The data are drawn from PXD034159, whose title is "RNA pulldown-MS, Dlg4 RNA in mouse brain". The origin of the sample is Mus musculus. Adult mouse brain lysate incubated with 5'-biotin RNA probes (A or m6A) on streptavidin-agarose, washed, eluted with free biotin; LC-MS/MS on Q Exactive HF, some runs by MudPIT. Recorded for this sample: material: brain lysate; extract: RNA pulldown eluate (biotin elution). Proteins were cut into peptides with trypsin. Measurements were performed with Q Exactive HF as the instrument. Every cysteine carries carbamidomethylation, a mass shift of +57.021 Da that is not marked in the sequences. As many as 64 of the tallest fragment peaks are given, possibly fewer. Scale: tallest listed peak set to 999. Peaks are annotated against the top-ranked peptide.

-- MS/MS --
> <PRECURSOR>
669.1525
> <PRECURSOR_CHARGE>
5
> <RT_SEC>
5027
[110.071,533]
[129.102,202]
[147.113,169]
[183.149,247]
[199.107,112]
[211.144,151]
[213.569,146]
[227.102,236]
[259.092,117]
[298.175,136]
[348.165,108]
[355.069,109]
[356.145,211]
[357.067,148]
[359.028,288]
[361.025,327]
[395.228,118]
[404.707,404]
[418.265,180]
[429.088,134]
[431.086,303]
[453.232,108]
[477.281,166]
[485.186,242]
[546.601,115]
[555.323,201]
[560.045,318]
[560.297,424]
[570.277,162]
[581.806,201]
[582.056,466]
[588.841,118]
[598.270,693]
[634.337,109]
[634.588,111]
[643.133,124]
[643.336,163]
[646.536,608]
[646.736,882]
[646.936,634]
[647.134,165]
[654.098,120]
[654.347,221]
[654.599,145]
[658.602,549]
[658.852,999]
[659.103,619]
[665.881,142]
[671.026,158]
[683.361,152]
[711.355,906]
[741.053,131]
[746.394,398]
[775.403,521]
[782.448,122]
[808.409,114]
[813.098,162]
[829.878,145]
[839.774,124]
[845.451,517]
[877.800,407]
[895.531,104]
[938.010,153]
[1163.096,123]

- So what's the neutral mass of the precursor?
  3340.726 Da. Working: subtract the proton mass 1.00728 from the m/z, then multiply by 5.

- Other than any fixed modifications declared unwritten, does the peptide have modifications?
  Negative.

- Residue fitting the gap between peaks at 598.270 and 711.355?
  The step is 113.085; leucine or isoleucine (L/I) has residue mass 113.084 and matches it.

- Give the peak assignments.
  y1 +K = 147.113, y4 +SIA = 418.265, y5 +H = 555.323, y7 +NL = 782.448, y8 +L = 895.531, y12²⁺ = 665.881, y13³⁺ +V = 477.281, y18³⁺ = 671.026, y20³⁺ +PE = 746.394, y21³⁺ +S = 775.403, y22³⁺ +I = 813.098, y23³⁺ +P = 845.451, y24³⁺ +P = 877.800, y29⁵⁺ = 646.536, b2 +IP = 211.144, b5 +EEE = 598.270, b6 +L = 711.355, b7 +P = 808.409, y1-H2O = 129.102, y11-NH3²⁺ = 588.841, a2 = 183.149, a5 = 570.277, a6 = 683.361, int. PIS = 298.175, int. PEE = 356.145, int. PPIS = 395.228, int. PEEE = 485.186, Imm-H = 110.071, y29⁵⁺+i = 646.736, y29⁵⁺+2i = 646.936, y29⁵⁺+3i = 647.134

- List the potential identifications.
  IPEEELPPISPEHSVEEVHQAVLNLHSIAK
Probability correct: 0.99
Other contenders: none found